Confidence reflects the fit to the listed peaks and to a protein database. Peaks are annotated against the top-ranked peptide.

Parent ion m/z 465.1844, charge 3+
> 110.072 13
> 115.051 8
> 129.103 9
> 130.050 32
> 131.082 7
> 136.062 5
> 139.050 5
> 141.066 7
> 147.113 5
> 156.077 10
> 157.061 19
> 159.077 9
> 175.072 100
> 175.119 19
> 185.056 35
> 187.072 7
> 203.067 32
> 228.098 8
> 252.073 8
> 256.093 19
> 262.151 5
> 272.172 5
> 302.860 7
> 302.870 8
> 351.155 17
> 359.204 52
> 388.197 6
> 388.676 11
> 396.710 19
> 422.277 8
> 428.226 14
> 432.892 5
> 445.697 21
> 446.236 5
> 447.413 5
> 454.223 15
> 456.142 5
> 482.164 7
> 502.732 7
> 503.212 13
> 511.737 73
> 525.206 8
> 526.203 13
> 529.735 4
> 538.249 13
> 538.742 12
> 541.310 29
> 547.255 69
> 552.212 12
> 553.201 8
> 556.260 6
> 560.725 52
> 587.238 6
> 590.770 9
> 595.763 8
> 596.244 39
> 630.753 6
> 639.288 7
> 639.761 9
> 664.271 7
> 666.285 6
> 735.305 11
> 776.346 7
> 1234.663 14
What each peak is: 175.119 = y1 +R, 262.151 = y2 +S, 359.204 = y3 +P, 526.203 = y4 +S(ph), 639.288 = y5 +L, 776.346 = y6 +H, 388.676 = y6^2, 445.697 = y7^2 +N, 503.212 = y8^2 +D, 560.725 = y9^2 +D, 596.244 = y10^2 +A, 639.761 = y11^2 +S, 203.067 = b2 +DS, 428.226 = y4-H3PO4, 541.310 = y5-H3PO4, 396.710 = y7-H3PO4^2, 454.223 = y8-H3PO4^2, 511.737 = y9-H3PO4^2, 552.212 = y9-NH3^2, 547.255 = y10-H3PO4^2, 587.238 = y10-H2O^2, 590.770 = y11-H3PO4^2, 630.753 = y11-H2O^2, 185.056 = b2-H2O, 256.093 = b3-H2O, 175.072 = a2, 131.082 = internal SA-CO, 141.066 = internal SA-H2O, 159.077 = internal SA, 187.072 = internal AD, 482.164 = internal DDNH, 110.072 = H immonium
Proposed sequence: DSADDNHLS(ph)PSR [confident]
PTMs: phosphorylation on S9 | Theoretical neutral mass: 1392.5307 Da | Error: +0.5 ppm | Matched intensity: 72% | Cleavages seen: 11 of 11 | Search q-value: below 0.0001 | Protein: Potassium voltage-gated channel subfamily B member 2 (KCNB2, Q92953) | Residues: 480-491 | Stretches of unproven order: none

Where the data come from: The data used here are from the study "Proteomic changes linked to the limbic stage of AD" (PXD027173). Sample species: Homo sapiens. The sample: material: brain tissue, entorhinal cortex; clinical group: Alzheimer's disease (Braak stage III-IV); extract: Fe(III)-IMAC phosphopeptide enrichment. The proteins had been digested by trypsin. Setup: Q Exactive HF, HCD.